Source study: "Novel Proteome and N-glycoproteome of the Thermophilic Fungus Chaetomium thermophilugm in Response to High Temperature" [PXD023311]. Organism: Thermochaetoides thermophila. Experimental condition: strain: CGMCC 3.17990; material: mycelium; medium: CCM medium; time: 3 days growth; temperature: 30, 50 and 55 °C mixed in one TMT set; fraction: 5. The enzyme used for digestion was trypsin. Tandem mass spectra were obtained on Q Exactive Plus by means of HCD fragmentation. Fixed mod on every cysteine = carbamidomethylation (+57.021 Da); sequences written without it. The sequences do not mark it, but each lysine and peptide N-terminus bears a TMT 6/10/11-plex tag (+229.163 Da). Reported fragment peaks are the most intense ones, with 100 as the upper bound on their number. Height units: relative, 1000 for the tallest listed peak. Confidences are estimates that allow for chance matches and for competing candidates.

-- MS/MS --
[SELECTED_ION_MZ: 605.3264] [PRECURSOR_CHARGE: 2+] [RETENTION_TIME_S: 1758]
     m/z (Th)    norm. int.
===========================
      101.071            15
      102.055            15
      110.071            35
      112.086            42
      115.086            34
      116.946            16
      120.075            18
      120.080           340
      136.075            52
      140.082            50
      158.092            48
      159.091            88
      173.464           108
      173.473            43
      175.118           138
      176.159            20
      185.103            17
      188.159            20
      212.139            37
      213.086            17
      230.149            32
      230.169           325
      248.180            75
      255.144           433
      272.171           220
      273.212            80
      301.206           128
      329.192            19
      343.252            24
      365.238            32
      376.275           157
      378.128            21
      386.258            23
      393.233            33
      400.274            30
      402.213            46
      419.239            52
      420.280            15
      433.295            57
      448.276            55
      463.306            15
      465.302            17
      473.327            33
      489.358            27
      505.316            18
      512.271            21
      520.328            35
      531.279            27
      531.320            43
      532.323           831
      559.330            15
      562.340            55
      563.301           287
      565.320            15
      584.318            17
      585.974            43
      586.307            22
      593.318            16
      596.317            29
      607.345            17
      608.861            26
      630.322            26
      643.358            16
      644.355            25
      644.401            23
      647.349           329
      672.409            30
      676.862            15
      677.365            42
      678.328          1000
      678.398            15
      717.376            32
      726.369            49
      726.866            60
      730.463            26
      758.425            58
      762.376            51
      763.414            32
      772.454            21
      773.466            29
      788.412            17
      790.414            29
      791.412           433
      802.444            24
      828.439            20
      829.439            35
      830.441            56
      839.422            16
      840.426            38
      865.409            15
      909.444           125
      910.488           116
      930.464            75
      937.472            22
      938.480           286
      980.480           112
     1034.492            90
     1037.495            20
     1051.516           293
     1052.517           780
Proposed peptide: AFDDLFPR
Match probability: 0.99
Competing matches: none
Modifications: only the fixed ones; Molecular formula: C54[13C]4H85N12[15N]O15; Mass error: -0.8 ppm; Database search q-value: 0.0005; Protein: Uncharacterized protein (CTHT_0070440, G0SHL3); Residues: 329-336; Protein's organism: Chaetomium thermophilum; Observed mass: 1208.638 Da
Peak annotations:
m/z 112.086: imm(R-NH3)
m/z 120.080: imm(F)
m/z 158.092: y1-NH3+
m/z 175.118: y1+
m/z 230.169: intact tag
m/z 255.144: y2-NH3+
m/z 272.171: y2+
m/z 273.212: a1+
m/z 301.206: b1+
m/z 378.128: FDD internal
m/z 402.213: y3-NH3+
m/z 419.239: y3+
m/z 420.280: a2+
m/z 448.276: b2+
m/z 532.323: y4+
m/z 563.301: b3+
m/z 596.317: parent-H2O++
m/z 630.322: y5-NH3+
m/z 647.349: y5+
m/z 678.328: b4+
m/z 762.376: y6+
m/z 763.414: a5+
m/z 791.412: b5+
m/z 909.444: y7+
m/z 910.488: a6+
m/z 938.480: b6+
Probably mixed in: YPPGWFYDGEK, charge 3, m/z 606.31; its peaks: y1+ 376.275, y2+ 505.316, y3+ 562.340, b4+ 644.355, y4+ 677.365, b5+ 830.441, y5+ 840.426